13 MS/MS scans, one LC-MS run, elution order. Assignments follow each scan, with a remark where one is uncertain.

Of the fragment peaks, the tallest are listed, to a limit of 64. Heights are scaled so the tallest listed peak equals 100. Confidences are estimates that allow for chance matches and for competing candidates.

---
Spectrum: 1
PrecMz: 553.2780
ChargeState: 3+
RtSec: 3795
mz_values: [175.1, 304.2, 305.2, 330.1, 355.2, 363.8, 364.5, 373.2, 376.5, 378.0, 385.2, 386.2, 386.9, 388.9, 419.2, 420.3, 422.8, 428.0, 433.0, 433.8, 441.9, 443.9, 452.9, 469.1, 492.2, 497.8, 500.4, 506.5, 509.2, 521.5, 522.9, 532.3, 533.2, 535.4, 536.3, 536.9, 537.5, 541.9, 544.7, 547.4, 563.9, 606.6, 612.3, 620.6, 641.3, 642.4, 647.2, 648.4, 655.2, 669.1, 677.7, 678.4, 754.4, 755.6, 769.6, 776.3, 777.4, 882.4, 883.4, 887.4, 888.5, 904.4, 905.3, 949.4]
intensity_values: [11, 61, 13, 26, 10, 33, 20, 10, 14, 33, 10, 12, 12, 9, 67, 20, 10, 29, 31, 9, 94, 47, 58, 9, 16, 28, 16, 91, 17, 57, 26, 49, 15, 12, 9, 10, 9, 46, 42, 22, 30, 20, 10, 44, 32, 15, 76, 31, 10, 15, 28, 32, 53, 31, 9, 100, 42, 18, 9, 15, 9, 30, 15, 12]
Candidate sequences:
1. VYHQLLQEDIDER, probability 0.99
Formula: C72H112N20O25
Calculated mass: 1656.8107 Da
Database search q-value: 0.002
Stretches of unproven order: V1-L5
Fragment ions: y1+ at 175.1, y2+ at 304.2, y3+ at 419.2, y4+ at 532.3, y5+ at 647.2, y6+ at 776.3, y6++ at 388.9, y7+ at 904.4, y7++ at 452.9, y8++ at 509.2, b5+ at 641.3, b6+ at 754.4, b6++ at 378.0, b7+ at 882.4, b7++ at 441.9, b8++ at 506.5, b9++ at 563.9, b10++ at 620.6, b11++ at 677.7, prec-H2O+++ at 547.4, y3+ 13C at 420.3, y4+ 13C at 533.2, b5+ 13C at 642.4, b6+ 13C at 755.6, y6+ 13C at 777.4, b7+ 13C at 883.4, y7+ 13C at 905.3

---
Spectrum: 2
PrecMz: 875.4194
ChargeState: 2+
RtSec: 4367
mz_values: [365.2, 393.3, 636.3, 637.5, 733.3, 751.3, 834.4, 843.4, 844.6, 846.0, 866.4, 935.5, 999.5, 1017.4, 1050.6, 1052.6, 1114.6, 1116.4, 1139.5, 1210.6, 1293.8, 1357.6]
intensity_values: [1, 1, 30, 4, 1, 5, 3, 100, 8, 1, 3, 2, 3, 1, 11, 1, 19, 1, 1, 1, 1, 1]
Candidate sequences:
1. [TMT6plex]-YM[Oxidation]ASTAEN[Deamidated]GALYGR, probability 0.90
Formula: C72[13C]4H117N18[15N]O26S
Calculated mass: 1748.8242 Da
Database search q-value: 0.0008
Taxon: Paratrimastix pyriformis
Stretches of unproven order: Y1-E7, G9-R14
Fragment ions: y6+ at 636.3, y7+ at 751.3, b7+ at 999.5, b8+ at 1114.6, a1+ at 365.2, prec-H2O++ at 866.4

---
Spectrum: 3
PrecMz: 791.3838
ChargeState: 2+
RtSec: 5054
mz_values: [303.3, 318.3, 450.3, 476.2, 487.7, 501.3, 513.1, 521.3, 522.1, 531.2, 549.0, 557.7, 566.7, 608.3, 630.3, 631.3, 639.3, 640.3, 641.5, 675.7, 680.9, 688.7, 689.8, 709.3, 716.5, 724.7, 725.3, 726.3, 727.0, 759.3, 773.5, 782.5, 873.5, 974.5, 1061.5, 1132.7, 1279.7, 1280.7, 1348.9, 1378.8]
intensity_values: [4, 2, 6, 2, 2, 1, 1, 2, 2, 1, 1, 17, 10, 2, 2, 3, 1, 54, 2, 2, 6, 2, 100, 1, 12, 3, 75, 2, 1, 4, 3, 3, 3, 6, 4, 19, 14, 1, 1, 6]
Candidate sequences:
1. [TMT6plex]-AAEEENTSAFVAN, probability 0.90
Formula: C64[13C]4H105N16[15N]O26
Calculated mass: 1580.7521 Da
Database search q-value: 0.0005
Taxon: Paratrimastix pyriformis
Stretches of unproven order: A1-E3, A12-N13
Fragment ions: y3+ at 303.3, y4+ at 450.3, b3+ at 501.3, b5+ at 759.3, b6+ at 873.5, b7+ at 974.5, b8+ at 1061.5, b9+ at 1132.7, b10+ at 1279.7, b11+ at 1378.8, prec-H2O++ at 782.5, b10+ 13C at 1280.7

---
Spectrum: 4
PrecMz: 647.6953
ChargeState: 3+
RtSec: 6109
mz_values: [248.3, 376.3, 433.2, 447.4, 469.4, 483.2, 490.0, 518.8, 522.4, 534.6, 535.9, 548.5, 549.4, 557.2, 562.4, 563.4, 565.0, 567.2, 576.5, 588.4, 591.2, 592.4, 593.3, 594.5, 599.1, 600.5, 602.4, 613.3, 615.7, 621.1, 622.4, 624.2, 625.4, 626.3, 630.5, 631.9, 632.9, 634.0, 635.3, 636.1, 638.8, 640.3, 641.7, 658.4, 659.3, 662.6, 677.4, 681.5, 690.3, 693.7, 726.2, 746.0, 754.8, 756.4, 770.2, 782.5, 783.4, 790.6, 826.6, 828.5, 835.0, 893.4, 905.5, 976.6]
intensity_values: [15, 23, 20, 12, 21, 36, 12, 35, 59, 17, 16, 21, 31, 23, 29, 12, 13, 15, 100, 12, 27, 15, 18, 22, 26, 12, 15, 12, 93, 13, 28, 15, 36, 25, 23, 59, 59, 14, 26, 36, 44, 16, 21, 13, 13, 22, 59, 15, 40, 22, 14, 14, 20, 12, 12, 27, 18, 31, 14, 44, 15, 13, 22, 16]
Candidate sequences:
1. [TMT6plex]-SLLGLDHADLDEGK[TMT6plex], probability 0.99
Formula: C79[13C]8H143N19[15N]2O28
Calculated mass: 1940.0621 Da
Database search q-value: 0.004
Taxon: Paratrimastix pyriformis
Stretches of unproven order: S1-L2, L3-D6
Fragment ions: y1+ at 376.3, y2+ at 433.2, y3+ at 562.4, y4+ at 677.4, y5+ at 790.6, y6+ at 905.5, y7+ at 976.6, y8++ at 557.2, y12++ at 756.4, b6+ at 828.5, b7++ at 483.2, b8++ at 518.8, b9++ at 576.5, b10++ at 632.9, b11++ at 690.3, b11-H2O++ at 681.5, b12-H2O++ at 746.0, prec-H2O+++ at 641.7, y3+ 13C at 563.4

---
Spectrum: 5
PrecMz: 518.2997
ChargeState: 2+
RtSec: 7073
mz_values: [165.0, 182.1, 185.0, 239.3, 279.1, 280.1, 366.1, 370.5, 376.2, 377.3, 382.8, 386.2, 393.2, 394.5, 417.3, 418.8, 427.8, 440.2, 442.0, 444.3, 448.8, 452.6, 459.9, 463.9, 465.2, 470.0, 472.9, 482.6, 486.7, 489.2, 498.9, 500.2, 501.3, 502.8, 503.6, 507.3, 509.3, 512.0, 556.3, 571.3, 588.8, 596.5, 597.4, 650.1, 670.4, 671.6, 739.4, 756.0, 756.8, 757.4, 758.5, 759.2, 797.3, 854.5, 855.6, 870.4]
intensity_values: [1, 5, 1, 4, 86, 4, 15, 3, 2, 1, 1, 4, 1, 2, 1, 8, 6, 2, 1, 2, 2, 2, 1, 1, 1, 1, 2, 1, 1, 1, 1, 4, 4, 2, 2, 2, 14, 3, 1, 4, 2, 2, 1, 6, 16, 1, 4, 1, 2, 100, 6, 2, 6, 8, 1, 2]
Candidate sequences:
1. [TMT6plex]-VLEVSPY, probability 0.98
Formula: C46[13C]4H79N8[15N]O14
Calculated mass: 1034.5851 Da
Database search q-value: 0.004
Taxon: Paratrimastix pyriformis
Stretches of unproven order: V1-E3
Fragment ions: y1+ at 182.1, y2+ at 279.1, y3+ at 366.1, b3+ at 571.3, b4+ at 670.4, b5+ at 757.4, b6+ at 854.5, b5-H2O+ at 739.4, prec-H2O++ at 509.3, b5+ 13C at 758.5, b6+ 13C at 855.6

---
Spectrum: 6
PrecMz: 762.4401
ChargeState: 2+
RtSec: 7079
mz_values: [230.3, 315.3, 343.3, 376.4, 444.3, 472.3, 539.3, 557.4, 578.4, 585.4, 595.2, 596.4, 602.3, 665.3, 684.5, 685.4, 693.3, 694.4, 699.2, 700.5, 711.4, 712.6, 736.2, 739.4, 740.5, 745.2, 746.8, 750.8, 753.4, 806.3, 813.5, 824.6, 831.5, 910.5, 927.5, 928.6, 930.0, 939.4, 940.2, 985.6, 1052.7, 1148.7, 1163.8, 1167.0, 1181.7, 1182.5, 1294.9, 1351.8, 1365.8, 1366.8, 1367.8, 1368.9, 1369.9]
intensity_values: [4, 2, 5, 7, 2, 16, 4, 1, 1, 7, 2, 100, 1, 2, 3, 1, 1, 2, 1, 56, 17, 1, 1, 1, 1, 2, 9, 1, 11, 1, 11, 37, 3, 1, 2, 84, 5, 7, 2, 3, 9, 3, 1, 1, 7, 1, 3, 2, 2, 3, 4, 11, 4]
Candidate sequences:
1. [TMT6plex]-LEIDLN[Deamidated]GYK[TMT6plex], probability 0.99
Formula: C64[13C]8H116N12[15N]2O21
Calculated mass: 1522.8649 Da
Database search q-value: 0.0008
Taxon: Paratrimastix pyriformis
Stretches of unproven order: none
Fragment ions: y1+ at 376.4, y2+ at 539.3, y3+ at 596.4, y4+ at 711.4, y5+ at 824.6, y6+ at 939.4, y7+ at 1052.7, y8+ at 1181.7, b1+ at 343.3, b2+ at 472.3, b3+ at 585.4, b4+ at 700.5, b5+ at 813.5, b6+ at 928.6, b7+ at 985.6, b8+ at 1148.7, a1+ at 315.3, a2+ at 444.3, prec-H2O++ at 753.4, y8+ 13C at 1182.5

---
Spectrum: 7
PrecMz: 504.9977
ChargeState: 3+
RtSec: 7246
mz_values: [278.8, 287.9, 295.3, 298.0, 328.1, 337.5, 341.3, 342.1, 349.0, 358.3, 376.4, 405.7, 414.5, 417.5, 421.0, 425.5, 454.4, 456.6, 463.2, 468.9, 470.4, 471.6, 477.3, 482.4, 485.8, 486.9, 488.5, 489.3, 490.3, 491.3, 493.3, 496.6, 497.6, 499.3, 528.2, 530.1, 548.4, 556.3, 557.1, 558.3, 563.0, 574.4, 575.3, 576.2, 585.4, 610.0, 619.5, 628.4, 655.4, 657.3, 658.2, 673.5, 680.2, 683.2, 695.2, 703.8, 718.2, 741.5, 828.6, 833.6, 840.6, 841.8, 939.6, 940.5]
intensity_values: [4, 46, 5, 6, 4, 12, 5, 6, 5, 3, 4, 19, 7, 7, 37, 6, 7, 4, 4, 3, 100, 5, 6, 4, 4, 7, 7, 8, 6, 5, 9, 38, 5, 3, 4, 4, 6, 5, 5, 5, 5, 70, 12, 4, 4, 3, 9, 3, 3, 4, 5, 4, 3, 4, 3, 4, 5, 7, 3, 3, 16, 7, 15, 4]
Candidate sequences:
1. [TMT6plex]-LVN[Deamidated]AIVVPTK[TMT6plex], probability 0.95
Formula: C65[13C]8H127N13[15N]2O18
Calculated mass: 1511.9693 Da
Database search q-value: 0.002
Taxon: Paratrimastix pyriformis
Stretches of unproven order: L1-A4
Fragment ions: y1+ at 376.4, y2+ at 477.3, y3+ at 574.4, y3++ at 287.9, y4+ at 673.5, y4++ at 337.5, b4+ at 628.4, b5+ at 741.5, b6+ at 840.6, b6++ at 421.0, b7+ at 939.6, b7++ at 470.4, y1-H2O+ at 358.3, y4-H2O+ at 655.4, y3+ 13C at 575.3, b6+ 13C at 841.8, b7+ 13C at 940.5

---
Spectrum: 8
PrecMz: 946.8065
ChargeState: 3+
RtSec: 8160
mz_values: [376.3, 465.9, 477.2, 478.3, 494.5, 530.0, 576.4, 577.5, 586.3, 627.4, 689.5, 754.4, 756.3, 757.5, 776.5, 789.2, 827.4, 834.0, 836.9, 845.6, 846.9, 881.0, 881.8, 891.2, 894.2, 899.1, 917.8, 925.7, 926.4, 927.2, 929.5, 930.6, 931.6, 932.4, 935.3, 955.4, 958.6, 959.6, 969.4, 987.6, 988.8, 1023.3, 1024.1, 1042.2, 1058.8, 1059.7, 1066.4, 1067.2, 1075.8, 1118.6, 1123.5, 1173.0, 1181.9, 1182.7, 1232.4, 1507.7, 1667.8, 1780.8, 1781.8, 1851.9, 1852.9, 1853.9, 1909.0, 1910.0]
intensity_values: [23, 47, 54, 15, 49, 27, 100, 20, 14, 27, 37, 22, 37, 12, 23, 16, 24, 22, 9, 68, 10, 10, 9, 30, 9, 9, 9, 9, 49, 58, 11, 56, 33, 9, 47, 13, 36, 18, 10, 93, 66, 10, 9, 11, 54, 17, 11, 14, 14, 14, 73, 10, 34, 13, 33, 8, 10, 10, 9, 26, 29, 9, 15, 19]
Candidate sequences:
1. [TMT6plex]-GNLLEAMC[Carbamidomethyl]C[Carbamidomethyl]DGGC[Carbamidomethyl]IAGPGSIVTK[TMT6plex], probability 0.99
Formula: C112[13C]8H202N30[15N]2O38S4
Calculated mass: 2837.3950 Da
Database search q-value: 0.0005
Stretches of unproven order: G1-L4, C9-G12, P17-G18
Fragment ions: y1+ at 376.3, y2+ at 477.2, y3+ at 576.4, y4+ at 689.5, y5+ at 776.5, y7+ at 930.6, y7++ at 465.9, y8+ at 987.6, y8++ at 494.5, y9+ at 1058.8, y9++ at 530.0, y10++ at 586.3, y18++ at 1042.2, b4+ at 627.4, b5+ at 756.3, b6+ at 827.4, b7+ at 958.6, b8+ at 1118.6, b12+ at 1507.7, b12++ at 754.4, b13+ at 1667.8, b14+ at 1780.8, b14++ at 891.2, b15+ at 1851.9, b15++ at 926.4, b16+ at 1909.0, b16++ at 955.4, b19++ at 1075.8, b21++ at 1181.9, b22++ at 1232.4, y2+ 13C at 478.3, y3+ 13C at 577.5, b5+ 13C at 757.5, y7+ 13C at 931.6, b7+ 13C at 959.6, y8+ 13C at 988.8, y9+ 13C at 1059.7, b14+ 13C at 1781.8, b15+ 13C at 1852.9, b16+ 13C at 1910.0

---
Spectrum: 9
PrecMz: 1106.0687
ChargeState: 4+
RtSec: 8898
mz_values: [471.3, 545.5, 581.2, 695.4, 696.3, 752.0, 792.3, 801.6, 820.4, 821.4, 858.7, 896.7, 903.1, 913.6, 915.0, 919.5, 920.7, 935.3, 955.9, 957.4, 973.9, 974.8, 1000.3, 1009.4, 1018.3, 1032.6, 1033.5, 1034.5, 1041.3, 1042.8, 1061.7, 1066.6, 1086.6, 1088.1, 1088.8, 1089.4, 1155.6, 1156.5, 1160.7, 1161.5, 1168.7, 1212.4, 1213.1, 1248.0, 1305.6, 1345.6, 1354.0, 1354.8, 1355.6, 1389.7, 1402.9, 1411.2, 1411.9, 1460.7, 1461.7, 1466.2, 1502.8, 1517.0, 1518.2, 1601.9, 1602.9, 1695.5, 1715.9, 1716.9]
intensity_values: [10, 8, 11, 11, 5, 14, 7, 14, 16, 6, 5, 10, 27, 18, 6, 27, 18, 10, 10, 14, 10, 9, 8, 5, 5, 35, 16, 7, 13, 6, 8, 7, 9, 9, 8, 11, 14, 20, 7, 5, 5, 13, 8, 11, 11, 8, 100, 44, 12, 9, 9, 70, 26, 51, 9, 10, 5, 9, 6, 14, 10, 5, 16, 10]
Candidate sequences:
1. [TMT6plex]-TDC[Carbamidomethyl]TLVIGANDIVNPDALDNPASPIANM[Oxidation]PVIHAW[Trp->Kynurenin]EAK[TMT6plex], probability 0.35
2. anything else, probability 0.65
Fragment ions: y14++ at 913.6, y17++ at 1041.3, y19++ at 1155.6, y20++ at 1212.4, y21++ at 1248.0, y22++ at 1305.6, y23++ at 1354.0, y23+++ at 903.1, y24++ at 1411.2, y25++ at 1460.7, y25+++ at 973.9, y26++ at 1517.0, y28+++ at 1088.1, y30++ at 1695.5, b5+ at 820.4, b6+ at 919.5, b7+ at 1032.6, b8++ at 545.5, b9+ at 1160.7, b11+ at 1389.7, b11++ at 695.4, b12+ at 1502.8, b12++ at 752.0, b13+ at 1601.9, b13++ at 801.6, b14+ at 1715.9, b14++ at 858.7, y8-H2O+ at 1168.7, b5+ 13C at 821.4, b6+ 13C at 920.7, b7+ 13C at 1033.5, b9+ 13C at 1161.5, b13+ 13C at 1602.9, b14+ 13C at 1716.9

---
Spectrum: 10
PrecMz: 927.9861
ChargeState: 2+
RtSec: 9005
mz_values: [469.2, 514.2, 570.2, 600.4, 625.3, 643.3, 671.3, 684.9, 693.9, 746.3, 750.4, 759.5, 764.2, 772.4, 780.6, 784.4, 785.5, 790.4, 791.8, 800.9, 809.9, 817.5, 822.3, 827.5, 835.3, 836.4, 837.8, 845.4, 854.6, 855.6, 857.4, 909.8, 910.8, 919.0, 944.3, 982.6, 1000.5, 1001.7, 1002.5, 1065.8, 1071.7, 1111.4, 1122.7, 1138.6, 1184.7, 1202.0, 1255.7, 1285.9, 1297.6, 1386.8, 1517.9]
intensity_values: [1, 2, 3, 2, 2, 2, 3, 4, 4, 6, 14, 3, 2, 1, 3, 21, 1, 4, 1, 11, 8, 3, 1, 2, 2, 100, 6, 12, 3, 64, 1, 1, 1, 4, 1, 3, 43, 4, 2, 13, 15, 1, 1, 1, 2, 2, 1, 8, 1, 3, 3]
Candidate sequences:
1. [TMT6plex]-QNQALAPIGYTMTAF, probability 0.99
Formula: C81[13C]4H132N19[15N]O24S
Calculated mass: 1853.9549 Da
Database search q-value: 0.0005
Taxon: Paratrimastix pyriformis
Stretches of unproven order: Q1-A4, P7-I8, T13-F15
Fragment ions: y5+ at 570.2, y7+ at 790.4, y9+ at 1000.5, y10+ at 1071.7, y11+ at 1184.7, b4+ at 671.3, b5+ at 784.4, b6+ at 855.6, b8+ at 1065.8, b9+ at 1122.7, b10+ at 1285.9, b11+ at 1386.8, b12+ at 1517.9, y9-H2O+ at 982.6, a4+ at 643.3, a6+ at 827.5, prec-H2O++ at 919.0, b5+ 13C at 785.5, y9+ 13C at 1001.7

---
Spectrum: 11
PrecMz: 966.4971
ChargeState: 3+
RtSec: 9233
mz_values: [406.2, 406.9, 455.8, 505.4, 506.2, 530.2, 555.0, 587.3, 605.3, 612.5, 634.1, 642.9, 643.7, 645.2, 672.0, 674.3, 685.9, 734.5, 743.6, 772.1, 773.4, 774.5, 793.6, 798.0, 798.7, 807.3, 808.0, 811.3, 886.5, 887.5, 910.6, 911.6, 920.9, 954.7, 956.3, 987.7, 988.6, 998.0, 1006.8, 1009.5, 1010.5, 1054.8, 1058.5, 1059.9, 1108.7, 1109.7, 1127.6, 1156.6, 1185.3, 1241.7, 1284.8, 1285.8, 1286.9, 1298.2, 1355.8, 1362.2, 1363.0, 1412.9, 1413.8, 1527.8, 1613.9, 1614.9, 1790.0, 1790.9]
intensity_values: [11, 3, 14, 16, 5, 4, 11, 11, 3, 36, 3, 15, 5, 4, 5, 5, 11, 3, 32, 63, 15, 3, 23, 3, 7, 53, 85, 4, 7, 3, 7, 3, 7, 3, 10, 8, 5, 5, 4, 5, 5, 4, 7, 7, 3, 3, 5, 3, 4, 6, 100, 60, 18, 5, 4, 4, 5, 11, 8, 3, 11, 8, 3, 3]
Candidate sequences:
1. [TMT6plex]-IEN[Deamidated]SHVVVDFDGAPEATIQDLLER, probability 0.95
Formula: C124[13C]4H202N31[15N]O44
Calculated mass: 2896.4657 Da
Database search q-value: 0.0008
Taxon: Paratrimastix pyriformis
Stretches of unproven order: I1-N3, P14-E15, Q19-E23
Fragment ions: y6+ at 773.4, y7+ at 886.5, y8+ at 987.7, y9+ at 1058.5, y11+ at 1284.8, y11++ at 642.9, y12+ at 1355.8, y13+ at 1412.9, y14+ at 1527.8, y16+ at 1790.0, b3+ at 587.3, b4+ at 674.3, b5++ at 406.2, b6+ at 910.6, b6++ at 455.8, b7++ at 505.4, b8+ at 1108.7, b8++ at 555.0, b9++ at 612.5, b10++ at 685.9, b11++ at 743.6, b12++ at 772.1, b13+ at 1613.9, b13++ at 807.3, b16++ at 956.3, b17++ at 1006.8, b23++ at 1362.2, b5-H2O+ at 793.6, y6+ 13C at 774.5, y7+ 13C at 887.5, y8+ 13C at 988.6, y11+ 13C at 1285.8, y13+ 13C at 1413.8, b13+ 13C at 1614.9, y16+ 13C at 1790.9

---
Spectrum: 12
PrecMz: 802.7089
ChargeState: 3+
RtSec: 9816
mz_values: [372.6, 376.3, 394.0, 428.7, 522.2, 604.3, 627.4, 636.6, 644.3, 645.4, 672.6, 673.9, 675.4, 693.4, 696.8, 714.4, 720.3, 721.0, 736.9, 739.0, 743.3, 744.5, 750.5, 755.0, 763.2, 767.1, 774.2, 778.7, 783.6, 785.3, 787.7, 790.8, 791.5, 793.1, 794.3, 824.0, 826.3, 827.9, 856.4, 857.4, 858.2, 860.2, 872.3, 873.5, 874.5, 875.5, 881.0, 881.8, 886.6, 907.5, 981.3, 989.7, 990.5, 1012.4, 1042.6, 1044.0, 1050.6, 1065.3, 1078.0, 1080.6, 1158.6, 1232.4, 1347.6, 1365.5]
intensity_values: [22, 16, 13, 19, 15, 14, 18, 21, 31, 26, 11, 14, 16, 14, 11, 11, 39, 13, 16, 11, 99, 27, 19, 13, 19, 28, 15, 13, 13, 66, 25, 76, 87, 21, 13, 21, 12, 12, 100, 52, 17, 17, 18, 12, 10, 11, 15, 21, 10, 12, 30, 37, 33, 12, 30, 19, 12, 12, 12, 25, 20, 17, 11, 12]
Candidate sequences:
1. [TMT6plex]-EADVVIWDGGNNDFSFYQT, probability 0.90
Formula: C106[13C]4H153N24[15N]O36
Calculated mass: 2405.1015 Da
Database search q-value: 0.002
Taxon: Paratrimastix pyriformis
Stretches of unproven order: E1-V4, D8-G10, D13-T19
Fragment ions: y7+ at 907.5, b4+ at 644.3, b5+ at 743.3, b6+ at 856.4, b7+ at 1042.6, b10++ at 636.6, b11++ at 693.4, b12++ at 750.5, b16-H2O++ at 989.7, b6+ 13C at 857.4

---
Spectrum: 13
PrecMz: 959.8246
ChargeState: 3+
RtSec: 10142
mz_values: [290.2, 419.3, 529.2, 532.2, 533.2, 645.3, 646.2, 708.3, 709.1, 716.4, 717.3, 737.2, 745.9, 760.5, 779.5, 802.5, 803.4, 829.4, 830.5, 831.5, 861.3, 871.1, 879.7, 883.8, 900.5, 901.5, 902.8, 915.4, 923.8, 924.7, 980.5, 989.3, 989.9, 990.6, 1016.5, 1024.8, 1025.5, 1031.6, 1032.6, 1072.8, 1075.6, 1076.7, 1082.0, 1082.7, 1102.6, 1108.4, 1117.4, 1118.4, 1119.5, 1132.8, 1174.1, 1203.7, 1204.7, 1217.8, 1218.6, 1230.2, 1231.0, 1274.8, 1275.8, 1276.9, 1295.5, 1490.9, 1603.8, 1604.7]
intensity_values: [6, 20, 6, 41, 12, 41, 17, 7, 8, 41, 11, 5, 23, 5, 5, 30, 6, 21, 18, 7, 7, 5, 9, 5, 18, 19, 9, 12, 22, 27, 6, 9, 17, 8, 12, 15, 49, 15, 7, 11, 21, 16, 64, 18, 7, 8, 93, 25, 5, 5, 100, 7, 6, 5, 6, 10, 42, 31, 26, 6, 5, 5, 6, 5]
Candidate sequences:
1. [TMT6plex]-LMATNTTLGADN[Deamidated]GIGDAMALAILEDR, probability 0.90
Formula: C118[13C]4H206N31[15N]O43S2
Calculated mass: 2876.4462 Da
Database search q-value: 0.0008
Taxon: Paratrimastix pyriformis
Stretches of unproven order: L1-N5, T7-L8, D11-G13, G15-D16, D25-R26
Fragment ions: y2+ at 290.2, y3+ at 419.3, y4+ at 532.2, y5+ at 645.3, y6+ at 716.4, y7+ at 829.4, y8+ at 900.5, y9+ at 1031.6, y10+ at 1102.6, y12+ at 1274.8, b5+ at 760.5, b6+ at 861.3, b8+ at 1075.6, b9+ at 1132.8, b10+ at 1203.7, b13++ at 745.9, b14+ at 1603.8, b14++ at 802.5, b17++ at 923.8, b18++ at 989.9, b19++ at 1025.5, b20++ at 1082.0, b21++ at 1117.4, b22++ at 1174.1, b23++ at 1230.2, b16-H2O++ at 879.7, b18-H2O++ at 980.5, b17-H2O++ or b17-NH3++ at 915.4, y4+ 13C at 533.2, y5+ 13C at 646.2, y6+ 13C at 717.3, y9+ 13C at 1032.6, b8+ 13C at 1076.7, b10+ 13C at 1204.7, y12+ 13C at 1275.8, b14+ 13C at 1604.7

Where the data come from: In terms of species, the sample is from Paratrimastix pyriformis. Conditions of this sample: material: cells; tmt channels: differential centrifugation subcellular fractions (LOPIT). The proteins had been digested by trypsin. Note that the data were acquired on Orbitrap Fusion with CID fragmentation. Fragment m/z values are accurate only to about 0.5.